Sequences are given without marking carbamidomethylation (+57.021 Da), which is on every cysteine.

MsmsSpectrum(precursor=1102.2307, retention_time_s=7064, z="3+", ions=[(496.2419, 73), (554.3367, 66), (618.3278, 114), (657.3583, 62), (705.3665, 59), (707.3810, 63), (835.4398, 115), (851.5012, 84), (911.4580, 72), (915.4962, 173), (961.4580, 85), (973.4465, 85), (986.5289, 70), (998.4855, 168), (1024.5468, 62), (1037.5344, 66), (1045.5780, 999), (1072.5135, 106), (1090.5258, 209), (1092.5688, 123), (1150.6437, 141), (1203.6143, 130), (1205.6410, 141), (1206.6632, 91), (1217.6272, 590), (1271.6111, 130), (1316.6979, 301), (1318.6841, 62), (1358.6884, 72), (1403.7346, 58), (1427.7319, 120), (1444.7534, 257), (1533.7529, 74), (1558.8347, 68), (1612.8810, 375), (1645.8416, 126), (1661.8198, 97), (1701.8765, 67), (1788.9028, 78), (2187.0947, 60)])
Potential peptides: {"AHIEHSTNTVINTNITTVSGEVAPISPLM[Oxidation]NK": "90%"}
Modified residues: oxidation on M29 | Molecular formula: C141H234N40O49S | Error: -2.0 ppm | Matched intensity: 28% | Bonds covered: 11 of 30 | Protein's organism: Schistosoma mansoni | Order taken from the database: A1-E4, H5-T9, N12-I15, T17-V18, S19-V22, P24-I25, P27-K31
Peak identities: y5+ (618.3278), y6+ (705.3665), y8+ (915.4962), y9+ (986.5289), y13+ (1358.6884), y15+ (1558.8347), y27++ (1427.7319), b9++ (496.2419), b10+ (1090.5258), b11+ (1203.6143), b15+ (1645.8416), y8-CH4SO+ (851.5012), y11-CH4SO+ (1150.6437), b9-H2O+ (973.4465), b10-H2O+ (1072.5135)

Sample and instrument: Organism: Schistosoma mansoni. Sample conditions: material: male head; time: adult, 45 days after mouse infection; sex: male. Digestion of the proteins employed trypsin.